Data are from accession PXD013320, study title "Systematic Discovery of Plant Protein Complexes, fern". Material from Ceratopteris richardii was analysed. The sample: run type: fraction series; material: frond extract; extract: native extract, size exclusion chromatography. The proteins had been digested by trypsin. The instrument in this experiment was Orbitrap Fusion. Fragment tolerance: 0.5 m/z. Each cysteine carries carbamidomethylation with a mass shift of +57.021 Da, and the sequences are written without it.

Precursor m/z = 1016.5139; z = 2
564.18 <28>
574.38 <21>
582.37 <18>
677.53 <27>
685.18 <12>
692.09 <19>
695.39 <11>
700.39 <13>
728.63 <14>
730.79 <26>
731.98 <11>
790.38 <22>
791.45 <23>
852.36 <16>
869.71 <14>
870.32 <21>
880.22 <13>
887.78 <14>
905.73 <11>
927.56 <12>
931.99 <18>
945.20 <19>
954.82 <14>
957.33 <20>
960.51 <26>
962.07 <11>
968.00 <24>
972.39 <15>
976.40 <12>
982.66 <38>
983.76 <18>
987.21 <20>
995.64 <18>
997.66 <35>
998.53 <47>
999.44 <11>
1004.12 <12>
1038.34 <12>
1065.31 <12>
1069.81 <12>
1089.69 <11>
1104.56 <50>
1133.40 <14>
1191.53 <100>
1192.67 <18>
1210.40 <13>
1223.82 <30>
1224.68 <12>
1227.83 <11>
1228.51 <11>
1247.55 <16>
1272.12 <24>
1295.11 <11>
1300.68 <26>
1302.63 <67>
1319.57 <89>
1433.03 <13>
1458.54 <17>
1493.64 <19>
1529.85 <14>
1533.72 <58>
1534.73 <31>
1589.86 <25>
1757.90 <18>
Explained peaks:
574.38  y5
790.38  y7
960.51  y9
1104.56  y11
1191.53  y12
1319.57  y13
1533.72  y15
1529.85  b15
1302.63  y13-NH3
582.37  b5-H2O
695.39  b6-H2O
998.53  b9-NH3
1757.90  b17 or y17-NH3
999.44  b9-NH3 iso1
1192.67  y12 iso1
1534.73  y15 iso1
Assignment: EQQITIQSSGGLSEADIQK - high, 99%
Modified residues: none
Molecular formula: C84H142N24O34
Cleavages seen: 8 of 18
Source protein: Uncharacterized protein (KP509_08G030000, A0A8T2UF86)
Taxon: Ceratopteris richardii
Precursor neutral mass: 2031.013 Da